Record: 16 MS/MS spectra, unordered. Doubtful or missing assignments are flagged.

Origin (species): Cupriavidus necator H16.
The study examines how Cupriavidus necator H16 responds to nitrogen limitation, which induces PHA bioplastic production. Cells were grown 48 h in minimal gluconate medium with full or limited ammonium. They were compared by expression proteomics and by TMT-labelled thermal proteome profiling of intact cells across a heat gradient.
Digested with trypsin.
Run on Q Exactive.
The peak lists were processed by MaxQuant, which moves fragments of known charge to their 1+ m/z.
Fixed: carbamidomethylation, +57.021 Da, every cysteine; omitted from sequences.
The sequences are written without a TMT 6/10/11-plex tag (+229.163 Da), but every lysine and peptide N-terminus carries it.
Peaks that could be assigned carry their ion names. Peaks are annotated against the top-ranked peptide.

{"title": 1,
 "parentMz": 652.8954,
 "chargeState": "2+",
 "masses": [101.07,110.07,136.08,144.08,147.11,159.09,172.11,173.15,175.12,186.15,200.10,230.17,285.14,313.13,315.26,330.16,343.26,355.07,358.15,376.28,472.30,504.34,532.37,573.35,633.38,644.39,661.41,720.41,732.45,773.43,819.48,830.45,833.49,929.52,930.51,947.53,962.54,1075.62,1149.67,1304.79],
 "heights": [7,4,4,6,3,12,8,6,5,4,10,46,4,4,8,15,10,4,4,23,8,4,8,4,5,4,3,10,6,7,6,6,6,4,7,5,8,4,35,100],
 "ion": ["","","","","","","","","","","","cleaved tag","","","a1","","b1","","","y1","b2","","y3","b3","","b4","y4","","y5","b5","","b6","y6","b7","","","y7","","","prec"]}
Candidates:
* IETAEGVK (99%)
Chemical formula: C52[13C]8H103N11[15N]2O18
Theoretical neutral mass: 1303.7753 Da
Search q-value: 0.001
Source protein: Signal recognition particle receptor FtsY (ftsY, Q0KEQ7)
Protein positions: 154-161
Species: Cupriavidus necator
Measured neutral mass: 1303.776 Da

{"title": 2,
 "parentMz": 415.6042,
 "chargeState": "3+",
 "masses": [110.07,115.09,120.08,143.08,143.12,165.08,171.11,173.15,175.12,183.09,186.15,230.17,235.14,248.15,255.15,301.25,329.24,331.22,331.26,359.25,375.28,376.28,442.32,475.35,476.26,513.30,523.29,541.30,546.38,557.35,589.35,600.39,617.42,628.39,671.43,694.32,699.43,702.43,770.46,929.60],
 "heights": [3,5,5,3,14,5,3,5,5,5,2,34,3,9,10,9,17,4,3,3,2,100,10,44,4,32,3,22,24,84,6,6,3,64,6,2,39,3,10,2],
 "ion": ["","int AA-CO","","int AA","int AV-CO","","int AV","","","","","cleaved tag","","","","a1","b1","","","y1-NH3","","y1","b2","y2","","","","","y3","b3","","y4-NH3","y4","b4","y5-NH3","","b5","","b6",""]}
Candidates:
* VLDAAAVK (99%)
Chemical formula: C51[13C]8H103N11[15N]2O15
Theoretical neutral mass: 1243.7906 Da
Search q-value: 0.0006
Source protein: Large ribosomal subunit protein uL10 (rplJ, Q0K604)
Protein positions: 116-123
Species: Cupriavidus necator
Measured neutral mass: 1243.791 Da

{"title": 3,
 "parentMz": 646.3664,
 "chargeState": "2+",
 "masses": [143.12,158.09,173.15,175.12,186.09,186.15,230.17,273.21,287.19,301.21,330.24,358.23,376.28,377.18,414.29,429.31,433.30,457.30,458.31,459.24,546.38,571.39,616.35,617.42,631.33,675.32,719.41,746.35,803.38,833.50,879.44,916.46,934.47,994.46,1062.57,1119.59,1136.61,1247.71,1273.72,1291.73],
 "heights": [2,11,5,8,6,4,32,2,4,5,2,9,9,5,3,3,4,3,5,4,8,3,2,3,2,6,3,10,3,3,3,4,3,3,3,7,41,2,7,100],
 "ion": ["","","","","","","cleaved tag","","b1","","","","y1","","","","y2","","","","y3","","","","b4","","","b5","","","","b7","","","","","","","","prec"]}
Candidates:
* GTNEDLGK (45%)
* GTNEDIGK (45%)
Mass alone cannot separate the I and L versions.
Measured neutral mass: 1290.718 Da

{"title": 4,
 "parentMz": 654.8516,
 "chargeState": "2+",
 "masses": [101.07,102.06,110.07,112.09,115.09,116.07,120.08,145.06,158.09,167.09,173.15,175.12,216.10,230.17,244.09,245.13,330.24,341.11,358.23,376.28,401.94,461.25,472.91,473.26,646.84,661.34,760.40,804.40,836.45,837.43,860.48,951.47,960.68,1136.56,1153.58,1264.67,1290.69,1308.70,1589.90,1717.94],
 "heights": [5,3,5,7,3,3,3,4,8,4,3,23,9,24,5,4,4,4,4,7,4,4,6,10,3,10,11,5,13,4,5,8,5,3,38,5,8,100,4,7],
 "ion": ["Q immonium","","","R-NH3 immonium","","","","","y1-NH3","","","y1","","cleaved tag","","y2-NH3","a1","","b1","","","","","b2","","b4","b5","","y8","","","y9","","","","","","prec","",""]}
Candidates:
* QDTSVVTSSR (99%)
Chemical formula: C50[13C]4H94N15[15N]O21
Theoretical neutral mass: 1307.6884 Da
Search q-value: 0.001
Source protein: Putative Flp pilus-assembly TadG-like N-terminal domain-containing protein (H16_A0978, Q0KD00)
Protein positions: 414-423
Species: Cupriavidus necator
Measured neutral mass: 1307.689 Da

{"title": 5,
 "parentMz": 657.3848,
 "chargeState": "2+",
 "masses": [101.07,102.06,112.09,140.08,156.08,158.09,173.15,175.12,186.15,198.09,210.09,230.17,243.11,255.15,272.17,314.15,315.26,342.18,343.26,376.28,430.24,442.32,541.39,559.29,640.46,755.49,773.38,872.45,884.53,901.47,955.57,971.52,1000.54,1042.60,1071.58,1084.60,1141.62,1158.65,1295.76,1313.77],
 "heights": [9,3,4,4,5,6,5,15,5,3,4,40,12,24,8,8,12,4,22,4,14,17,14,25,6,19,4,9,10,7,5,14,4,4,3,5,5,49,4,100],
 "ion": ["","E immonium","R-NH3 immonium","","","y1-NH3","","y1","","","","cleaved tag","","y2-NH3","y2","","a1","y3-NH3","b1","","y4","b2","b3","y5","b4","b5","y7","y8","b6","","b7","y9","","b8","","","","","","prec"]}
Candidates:
* LVVVDEASPR (99%)
Chemical formula: C55[13C]4H101N14[15N]O18
Theoretical neutral mass: 1312.7554 Da
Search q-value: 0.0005
Source protein: Acetoin:2,6-dichlorophenolindophenol oxidoreductase subunit beta (acoB, P27746)
Protein positions: 266-275
Species: Cupriavidus necator
Measured neutral mass: 1312.755 Da

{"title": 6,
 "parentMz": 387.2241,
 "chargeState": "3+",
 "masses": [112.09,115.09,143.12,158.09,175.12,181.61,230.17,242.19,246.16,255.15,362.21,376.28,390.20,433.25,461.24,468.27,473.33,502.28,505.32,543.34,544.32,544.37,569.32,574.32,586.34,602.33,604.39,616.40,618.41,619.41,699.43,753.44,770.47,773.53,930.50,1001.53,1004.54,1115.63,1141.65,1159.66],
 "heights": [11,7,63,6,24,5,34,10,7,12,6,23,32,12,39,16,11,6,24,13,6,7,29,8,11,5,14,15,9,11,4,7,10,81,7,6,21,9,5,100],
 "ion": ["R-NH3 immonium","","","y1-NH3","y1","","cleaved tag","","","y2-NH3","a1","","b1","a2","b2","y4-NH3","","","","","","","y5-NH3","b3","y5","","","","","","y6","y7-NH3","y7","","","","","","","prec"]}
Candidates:
* CAITGRPR (98%)
Chemical formula: C45[13C]4H87N16[15N]O13S
Theoretical neutral mass: 1158.6495 Da
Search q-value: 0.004
Source protein: Small ribosomal subunit protein uS14 (rpsN, Q0K632)
Protein positions: 64-71
Species: Cupriavidus necator
Measured neutral mass: 1158.650 Da

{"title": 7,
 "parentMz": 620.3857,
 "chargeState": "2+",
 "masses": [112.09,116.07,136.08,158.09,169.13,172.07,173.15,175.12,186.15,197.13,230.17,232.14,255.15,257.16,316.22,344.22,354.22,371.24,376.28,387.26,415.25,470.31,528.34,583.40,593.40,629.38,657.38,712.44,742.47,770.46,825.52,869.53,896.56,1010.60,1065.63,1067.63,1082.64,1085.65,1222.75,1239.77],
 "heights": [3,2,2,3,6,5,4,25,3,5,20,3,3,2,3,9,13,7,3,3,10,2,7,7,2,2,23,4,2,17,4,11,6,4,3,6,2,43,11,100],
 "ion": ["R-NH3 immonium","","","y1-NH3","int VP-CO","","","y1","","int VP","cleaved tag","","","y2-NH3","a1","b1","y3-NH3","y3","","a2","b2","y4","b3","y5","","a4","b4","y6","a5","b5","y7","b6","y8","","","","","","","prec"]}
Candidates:
* NAIEIVPVR (99%)
Chemical formula: C53[13C]4H99N14[15N]O15
Theoretical neutral mass: 1238.7550 Da
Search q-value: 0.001
Source protein: Lon protease (lon, Q0KBK2)
Protein positions: 756-764
Species: Cupriavidus necator
Measured neutral mass: 1238.757 Da

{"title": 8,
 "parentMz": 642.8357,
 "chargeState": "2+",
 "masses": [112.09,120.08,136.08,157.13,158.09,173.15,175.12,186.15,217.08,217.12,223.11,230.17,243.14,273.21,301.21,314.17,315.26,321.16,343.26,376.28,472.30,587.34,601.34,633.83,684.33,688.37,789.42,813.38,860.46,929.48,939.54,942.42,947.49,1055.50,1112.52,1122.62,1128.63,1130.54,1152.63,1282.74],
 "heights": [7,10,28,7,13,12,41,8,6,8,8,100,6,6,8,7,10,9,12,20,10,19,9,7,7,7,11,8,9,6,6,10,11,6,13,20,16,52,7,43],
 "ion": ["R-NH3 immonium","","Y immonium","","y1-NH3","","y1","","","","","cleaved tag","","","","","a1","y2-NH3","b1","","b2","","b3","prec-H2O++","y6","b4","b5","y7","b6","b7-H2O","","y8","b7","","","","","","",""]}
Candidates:
* LEESTASYR (99%)
Chemical formula: C52[13C]4H90N13[15N]O20
Theoretical neutral mass: 1283.6560 Da
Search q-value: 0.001
Source protein: Ribonuclease E (cafA2, Q0K8K8)
Protein positions: 493-501
Species: Cupriavidus necator
Measured neutral mass: 1283.657 Da

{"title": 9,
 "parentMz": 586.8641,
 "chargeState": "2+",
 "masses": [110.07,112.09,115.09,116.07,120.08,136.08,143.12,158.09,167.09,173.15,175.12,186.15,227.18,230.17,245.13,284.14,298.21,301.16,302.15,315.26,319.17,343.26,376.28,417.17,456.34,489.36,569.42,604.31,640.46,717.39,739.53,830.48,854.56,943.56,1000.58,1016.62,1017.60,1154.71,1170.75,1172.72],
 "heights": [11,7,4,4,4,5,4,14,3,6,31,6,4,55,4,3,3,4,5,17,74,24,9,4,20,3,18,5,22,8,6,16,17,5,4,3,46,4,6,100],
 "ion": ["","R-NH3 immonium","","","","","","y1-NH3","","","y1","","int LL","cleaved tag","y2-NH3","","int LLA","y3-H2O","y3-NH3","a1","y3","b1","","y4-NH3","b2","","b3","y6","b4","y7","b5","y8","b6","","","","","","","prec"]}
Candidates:
* ILLAVDGSR (99%)
Chemical formula: C49[13C]4H94N13[15N]O15
Theoretical neutral mass: 1171.7128 Da
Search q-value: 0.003
Measured neutral mass: 1171.714 Da

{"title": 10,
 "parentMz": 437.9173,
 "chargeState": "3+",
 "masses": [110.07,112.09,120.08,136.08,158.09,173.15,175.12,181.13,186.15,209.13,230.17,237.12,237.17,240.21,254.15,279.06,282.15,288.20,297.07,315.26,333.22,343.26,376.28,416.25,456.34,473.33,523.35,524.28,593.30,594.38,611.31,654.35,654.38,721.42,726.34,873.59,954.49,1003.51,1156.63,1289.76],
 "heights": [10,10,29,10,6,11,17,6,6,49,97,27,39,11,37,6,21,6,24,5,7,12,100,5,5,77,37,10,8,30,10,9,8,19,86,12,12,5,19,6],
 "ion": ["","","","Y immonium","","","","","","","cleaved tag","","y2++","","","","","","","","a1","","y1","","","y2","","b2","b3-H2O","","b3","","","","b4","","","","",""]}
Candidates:
* MYSDLPK (98%)
Chemical formula: C54[13C]8H100N10[15N]2O16S
Theoretical neutral mass: 1310.7310 Da
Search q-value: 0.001
Source protein: Bifunctional protein GlmU (glmU, Q0KF07)
Protein positions: 14-20
Species: Cupriavidus necator
Measured neutral mass: 1310.730 Da

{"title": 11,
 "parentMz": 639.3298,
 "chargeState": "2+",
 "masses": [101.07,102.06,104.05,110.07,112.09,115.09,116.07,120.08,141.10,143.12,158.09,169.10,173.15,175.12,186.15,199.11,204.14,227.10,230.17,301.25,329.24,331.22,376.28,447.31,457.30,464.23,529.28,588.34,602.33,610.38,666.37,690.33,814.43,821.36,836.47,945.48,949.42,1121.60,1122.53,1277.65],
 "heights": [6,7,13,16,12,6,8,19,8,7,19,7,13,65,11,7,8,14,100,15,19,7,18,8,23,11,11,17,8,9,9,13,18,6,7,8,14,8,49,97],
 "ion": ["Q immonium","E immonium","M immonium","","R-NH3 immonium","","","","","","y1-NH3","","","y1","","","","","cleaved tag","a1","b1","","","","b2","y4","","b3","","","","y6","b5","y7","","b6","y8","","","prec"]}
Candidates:
* VQMPEMTGR (99%)
Chemical formula: C50[13C]4H93N14[15N]O16S2
Theoretical neutral mass: 1276.6471 Da
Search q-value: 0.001
Source protein: Tryptophan synthase beta chain (trpB, Q0K8H5)
Protein positions: 217-225
Species: Cupriavidus necator
Measured neutral mass: 1276.645 Da

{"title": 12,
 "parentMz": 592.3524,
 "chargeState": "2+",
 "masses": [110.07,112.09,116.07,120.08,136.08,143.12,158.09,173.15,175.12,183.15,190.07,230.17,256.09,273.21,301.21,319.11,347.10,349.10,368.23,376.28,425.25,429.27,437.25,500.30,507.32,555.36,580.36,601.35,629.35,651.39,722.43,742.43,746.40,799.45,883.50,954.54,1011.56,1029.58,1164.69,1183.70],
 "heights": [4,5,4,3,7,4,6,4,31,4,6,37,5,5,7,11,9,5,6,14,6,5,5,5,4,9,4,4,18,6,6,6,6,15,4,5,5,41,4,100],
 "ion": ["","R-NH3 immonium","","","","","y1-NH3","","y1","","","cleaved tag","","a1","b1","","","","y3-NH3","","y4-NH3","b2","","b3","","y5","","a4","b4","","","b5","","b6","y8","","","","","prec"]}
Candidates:
* AQAELGPLR (99%)
Chemical formula: C49[13C]4H91N14[15N]O15
Theoretical neutral mass: 1182.6924 Da
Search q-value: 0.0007
Source protein: Phosphogluconate dehydratase (edd1, Q0KCF2)
Protein positions: 34-42
Species: Cupriavidus necator
Measured neutral mass: 1182.690 Da

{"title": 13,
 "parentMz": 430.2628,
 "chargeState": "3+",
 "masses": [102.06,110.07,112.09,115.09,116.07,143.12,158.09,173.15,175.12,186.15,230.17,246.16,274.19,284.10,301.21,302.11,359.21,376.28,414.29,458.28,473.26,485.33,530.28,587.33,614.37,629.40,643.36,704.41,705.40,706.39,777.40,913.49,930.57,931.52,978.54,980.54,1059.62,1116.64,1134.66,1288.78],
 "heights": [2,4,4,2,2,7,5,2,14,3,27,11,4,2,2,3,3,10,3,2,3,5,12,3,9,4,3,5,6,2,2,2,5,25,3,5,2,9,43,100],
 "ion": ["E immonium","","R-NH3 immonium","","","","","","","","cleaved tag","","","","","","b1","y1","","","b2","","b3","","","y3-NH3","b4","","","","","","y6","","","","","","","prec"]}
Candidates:
* ENGLNRK (90%)
Chemical formula: C49[13C]8H99N15[15N]2O16
Theoretical neutral mass: 1287.7665 Da
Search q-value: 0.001
Source protein: Chaperone protein ClpB (clpB1, Q0K9H5)
Protein positions: 127-133
Species: Cupriavidus necator
Measured neutral mass: 1287.767 Da

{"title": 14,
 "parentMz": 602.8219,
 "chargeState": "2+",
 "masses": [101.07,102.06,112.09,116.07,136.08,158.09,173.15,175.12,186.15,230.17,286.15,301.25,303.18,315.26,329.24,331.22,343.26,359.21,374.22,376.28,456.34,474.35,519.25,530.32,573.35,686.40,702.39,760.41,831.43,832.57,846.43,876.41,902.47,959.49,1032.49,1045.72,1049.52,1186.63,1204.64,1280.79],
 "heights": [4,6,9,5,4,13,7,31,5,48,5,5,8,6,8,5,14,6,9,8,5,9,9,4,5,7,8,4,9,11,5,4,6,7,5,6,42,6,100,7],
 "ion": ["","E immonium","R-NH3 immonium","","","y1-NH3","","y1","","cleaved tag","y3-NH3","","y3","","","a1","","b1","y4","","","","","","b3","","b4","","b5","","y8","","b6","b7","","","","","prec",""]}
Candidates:
* ETLEEAGAR (99%)
Chemical formula: C47[13C]4H86N13[15N]O19
Theoretical neutral mass: 1203.6298 Da
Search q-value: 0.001
Source protein: ADP-ribose pyrophosphatase (H16_A1404, Q0KBT1)
Protein positions: 85-93
Species: Cupriavidus necator
Measured neutral mass: 1203.629 Da

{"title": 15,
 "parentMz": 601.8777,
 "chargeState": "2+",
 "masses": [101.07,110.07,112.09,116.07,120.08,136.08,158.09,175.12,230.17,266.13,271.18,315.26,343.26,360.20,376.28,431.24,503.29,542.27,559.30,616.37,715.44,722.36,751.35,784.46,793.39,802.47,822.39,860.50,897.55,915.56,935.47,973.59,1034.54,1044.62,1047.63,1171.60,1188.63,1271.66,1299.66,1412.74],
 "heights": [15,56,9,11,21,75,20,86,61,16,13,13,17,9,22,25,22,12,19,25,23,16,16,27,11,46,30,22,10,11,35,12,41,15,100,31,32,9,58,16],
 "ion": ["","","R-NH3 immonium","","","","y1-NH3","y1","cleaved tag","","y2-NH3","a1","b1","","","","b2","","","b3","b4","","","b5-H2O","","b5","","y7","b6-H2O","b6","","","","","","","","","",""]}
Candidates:
* LCLVSILR (99%)
Chemical formula: C51[13C]4H100N13[15N]O13S
Theoretical neutral mass: 1201.7420 Da
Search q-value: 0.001
Source protein: Uracil phosphoribosyltransferase (upp, A0AAE5ZLC1)
Protein positions: 91-98
Species: Cupriavidus necator
Measured neutral mass: 1201.741 Da

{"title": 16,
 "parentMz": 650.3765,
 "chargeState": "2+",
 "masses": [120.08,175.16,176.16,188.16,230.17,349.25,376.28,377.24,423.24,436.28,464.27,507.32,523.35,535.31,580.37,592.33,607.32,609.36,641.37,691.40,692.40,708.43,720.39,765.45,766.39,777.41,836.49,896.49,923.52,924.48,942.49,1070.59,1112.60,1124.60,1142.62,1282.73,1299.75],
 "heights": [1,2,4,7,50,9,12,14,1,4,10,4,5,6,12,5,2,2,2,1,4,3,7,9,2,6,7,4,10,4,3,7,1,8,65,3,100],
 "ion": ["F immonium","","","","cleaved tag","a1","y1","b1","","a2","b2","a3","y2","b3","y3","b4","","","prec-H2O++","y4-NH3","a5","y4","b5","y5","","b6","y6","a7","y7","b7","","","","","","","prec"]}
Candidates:
* FSAGQGFK (99%)
Chemical formula: C55[13C]8H96N12[15N]2O15
Theoretical neutral mass: 1298.7389 Da
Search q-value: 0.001
Source protein: DNA-binding protein HU family (hupB3, Q0K1U9)
Protein positions: 79-86
Species: Cupriavidus necator
Measured neutral mass: 1298.738 Da